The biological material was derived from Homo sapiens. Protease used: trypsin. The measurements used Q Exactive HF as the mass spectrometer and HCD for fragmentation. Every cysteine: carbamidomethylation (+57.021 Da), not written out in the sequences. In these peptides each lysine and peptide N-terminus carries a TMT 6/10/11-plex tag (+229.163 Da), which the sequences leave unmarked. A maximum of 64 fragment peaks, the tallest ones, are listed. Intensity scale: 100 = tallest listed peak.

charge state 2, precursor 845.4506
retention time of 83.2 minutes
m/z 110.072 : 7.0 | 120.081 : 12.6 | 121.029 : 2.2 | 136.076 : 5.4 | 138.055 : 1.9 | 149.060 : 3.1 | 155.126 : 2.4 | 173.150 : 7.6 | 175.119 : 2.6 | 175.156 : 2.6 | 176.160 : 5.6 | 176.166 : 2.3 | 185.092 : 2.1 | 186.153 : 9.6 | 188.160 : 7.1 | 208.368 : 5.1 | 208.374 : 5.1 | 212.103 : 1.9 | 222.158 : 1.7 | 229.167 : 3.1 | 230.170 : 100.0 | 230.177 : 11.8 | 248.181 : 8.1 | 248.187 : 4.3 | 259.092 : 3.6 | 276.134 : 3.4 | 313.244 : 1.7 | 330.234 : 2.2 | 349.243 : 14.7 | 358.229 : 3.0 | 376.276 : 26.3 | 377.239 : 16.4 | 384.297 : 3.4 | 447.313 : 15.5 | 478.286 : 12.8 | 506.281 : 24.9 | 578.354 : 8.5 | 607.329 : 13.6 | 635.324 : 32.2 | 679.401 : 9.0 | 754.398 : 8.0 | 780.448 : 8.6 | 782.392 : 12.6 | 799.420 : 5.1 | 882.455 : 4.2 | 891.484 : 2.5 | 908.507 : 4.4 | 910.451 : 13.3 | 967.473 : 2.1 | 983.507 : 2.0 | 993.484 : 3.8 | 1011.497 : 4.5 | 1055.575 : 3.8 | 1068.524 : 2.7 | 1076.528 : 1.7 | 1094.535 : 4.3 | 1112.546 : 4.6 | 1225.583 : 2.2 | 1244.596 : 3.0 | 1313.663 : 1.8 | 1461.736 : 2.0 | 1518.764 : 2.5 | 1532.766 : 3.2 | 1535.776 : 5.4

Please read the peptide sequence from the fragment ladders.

A neutral mass of 1688.887 Da follows from the precursor at m/z 845.4506 with charge 2+.

Take water plus a proton (19.018) as the start and read the y series from the C-terminus:
y1 376.276: +357.258 = K(+229.16)
y2 447.313: +71.037 = A
y3 578.354: +131.041 = M
y4 679.401: +101.047 = T
y5 780.448: +101.047 = T
y6 908.507: +128.059 = Q
y7 1055.575: +147.068 = F
y9 1313.663: +258.088 = maybe E + E
Taking the last y ion from MH+ leaves 376.23 = F with the terminal +229.16

The b series is read from the N-terminus and starts from a proton (1.007):
b1 377.239: +376.232 = F with the terminal +229.16
b2 506.281: +129.042 = E
b3 635.324: +129.043 = E
b4 782.392: +147.068 = F
b5 910.451: +128.059 = Q
b6 1011.497: +101.046 = T
b7 1112.546: +101.049 = T
(MH+ - H2O) less the final b ion: 559.34 = a gap of unknown composition

This spectrum was matched to FEEFQTTMAK, which has a computed mass of 1688.885 Da.

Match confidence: 99%
Assignments: immonium F at 120.081, cleaved tag at 230.170, internal EE at 259.092, internal FQ at 276.134, a1 at 349.243, y1 at 376.276, b1 at 377.239, y2 at 447.313, a2 at 478.286, b2 at 506.281, y3 at 578.354, a3 at 607.329, b3 at 635.324, y4 at 679.401, a4 at 754.398, y5 at 780.448, b4 at 782.392, a5 at 882.455, y6-NH3 at 891.484, y6 at 908.507, b5 at 910.451, a6 at 983.507, b6-H2O at 993.484, b6 at 1011.497, y7 at 1055.575, b7-H2O at 1094.535, b7 at 1112.546, b8-H2O at 1225.583, y9 at 1313.663